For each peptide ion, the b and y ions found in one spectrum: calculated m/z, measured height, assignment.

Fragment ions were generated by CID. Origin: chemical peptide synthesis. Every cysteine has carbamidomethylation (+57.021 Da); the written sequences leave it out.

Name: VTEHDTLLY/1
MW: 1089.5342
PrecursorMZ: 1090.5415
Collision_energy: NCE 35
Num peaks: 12
330.1660 1 b3
408.2493 1 y3
467.2249 4 b4
509.2970 1 y4
582.2518 9 b5
624.3239 1 y5
683.2995 12 b6
761.3828 6 y6
796.3835 62 b7
890.4254 2 y7
909.4677 100 b8
991.4731 1 y8

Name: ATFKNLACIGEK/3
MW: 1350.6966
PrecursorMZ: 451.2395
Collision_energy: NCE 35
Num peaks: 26
147.1128 2 y1
167.0921 1 y3++
173.0921 12 b2
223.6341 1 y4++
224.6314 1 b4++
276.1554 2 y2
303.6494 14 y5++
320.1605 1 b3
333.1768 16 y3
338.1949 12 b6++
339.1680 4 y6++
373.7134 59 b7++
395.7100 1 y7++
446.2609 22 y4
448.2554 1 b4
510.2708 6 b9++
516.7789 3 y9++
538.7815 2 b10++
562.2984 5 b5
590.3132 100 y10++
603.3028 3 b11++
606.2916 85 y5
675.3824 17 b6
677.3287 10 y6
746.4196 8 b7
906.4502 4 b8

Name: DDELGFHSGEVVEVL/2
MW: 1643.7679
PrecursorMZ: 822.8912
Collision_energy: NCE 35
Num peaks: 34
231.0612 1 b2
231.1703 1 y2
360.1038 5 b3
360.2129 5 y3
451.1880 1 b8++
459.2813 4 y4
473.1878 3 b4
530.2093 1 b5
544.2200 1 b10++
558.2902 2 y10++
558.3497 2 y5
593.7542 3 b11++
643.2884 13 b12++
643.3430 13 y12++
677.2777 3 b6
687.3923 2 y6
707.8097 100 b13++
707.8643 100 y13++
744.4138 3 y7
757.3439 99 b14++
814.3366 6 b7
831.4458 1 y8
901.3687 1 b8
958.3901 2 b9
968.5048 3 y9
1087.4327 7 b10
1115.5731 1 y10
1172.5946 4 y11
1186.5011 15 b11
1285.5696 23 b12
1285.6787 23 y12
1414.6121 17 b13
1414.7213 17 y13
1513.6805 1 b14

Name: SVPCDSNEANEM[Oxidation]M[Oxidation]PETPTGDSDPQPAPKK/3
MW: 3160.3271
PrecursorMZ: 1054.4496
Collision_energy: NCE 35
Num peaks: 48
372.2605 3 y3
383.2345 5 y7++
443.2976 1 y4
444.1911 1 b4
484.2640 6 y9++
540.3504 8 y5
559.2181 1 b5
570.2882 3 y11++
620.8120 1 y12++
646.2501 1 b6
668.4090 1 y6
669.3384 26 y13++
719.8622 17 y14++
760.2930 2 b7
765.4617 62 y7
784.3835 1 y15++
832.9099 46 y16++
880.4887 3 y8
889.3356 5 b8
906.4276 8 y17++
960.3727 7 b9
967.5208 11 y9
979.9453 5 y18++
1044.4667 2 y19++
1074.4156 1 b10
1082.5476 1 y10
1101.4882 12 y20++
1137.0067 17 y21++
1139.5691 3 y11
1201.5280 9 y22++
1203.4583 4 b11
1258.5494 10 y23++
1337.6696 6 y13
1350.4937 3 b12
1359.5789 6 y25++
1438.7173 3 y14
1439.5942 8 y26++
1488.1206 100 y27++
1497.5291 14 b13
1508.1180 1 b28++
1537.6548 5 y28++
1567.7599 1 y15
1594.5818 1 b14
1664.8126 1 y16
1723.6244 3 b15
1811.8480 1 y17
1824.6721 6 b16
1921.7249 1 b17